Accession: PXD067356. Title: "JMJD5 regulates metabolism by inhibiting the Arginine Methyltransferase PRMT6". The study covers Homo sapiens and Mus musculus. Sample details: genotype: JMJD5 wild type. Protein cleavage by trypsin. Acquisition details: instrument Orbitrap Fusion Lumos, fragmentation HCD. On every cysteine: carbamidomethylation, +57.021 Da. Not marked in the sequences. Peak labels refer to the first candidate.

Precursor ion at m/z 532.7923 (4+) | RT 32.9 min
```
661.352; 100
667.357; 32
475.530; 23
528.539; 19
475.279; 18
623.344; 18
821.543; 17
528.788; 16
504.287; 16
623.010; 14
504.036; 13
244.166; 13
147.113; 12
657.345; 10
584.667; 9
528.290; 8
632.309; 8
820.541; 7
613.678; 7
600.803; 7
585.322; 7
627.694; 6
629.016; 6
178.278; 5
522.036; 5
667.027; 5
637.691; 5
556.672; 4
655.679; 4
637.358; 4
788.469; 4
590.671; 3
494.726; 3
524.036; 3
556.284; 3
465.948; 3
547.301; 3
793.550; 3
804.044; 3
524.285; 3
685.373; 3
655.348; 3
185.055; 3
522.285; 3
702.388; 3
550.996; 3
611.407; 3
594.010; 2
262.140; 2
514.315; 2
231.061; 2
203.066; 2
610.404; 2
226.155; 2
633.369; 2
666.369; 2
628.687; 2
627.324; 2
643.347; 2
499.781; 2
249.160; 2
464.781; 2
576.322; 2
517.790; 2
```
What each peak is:
m/z 147.113: y1 +K
m/z 262.140: y2 +D
m/z 702.388: y6
m/z 464.781: y8++ +LI
m/z 514.315: y9++ +V
m/z 556.672: y14+++
m/z 633.369: y16+++ +TE
m/z 475.279: y16++++
m/z 504.036: y17++++ +D
m/z 231.061: b2 +DD
m/z 494.726: b8++
m/z 600.803: b10++ +LV
m/z 657.345: b11++ +L
m/z 547.301: b14+++ +IGR
m/z 623.010: b16+++ +NL
m/z 661.352: b17+++ +D
m/z 203.066: a2
m/z 528.290: prec-H2O++++
m/z 528.539: prec-NH3++++
m/z 475.530: y16++++ M+1
m/z 504.287: y17++++ M+1
m/z 528.788: prec-NH3++++ M+1
m/z 623.344: b16+++ M+1
Ranking:
1. DDTERTNRLVLIGRNLDK, 50%
2. DDTERTNRLVLLGRNLDK, 50%
The I/L forms fit the peaks equally well.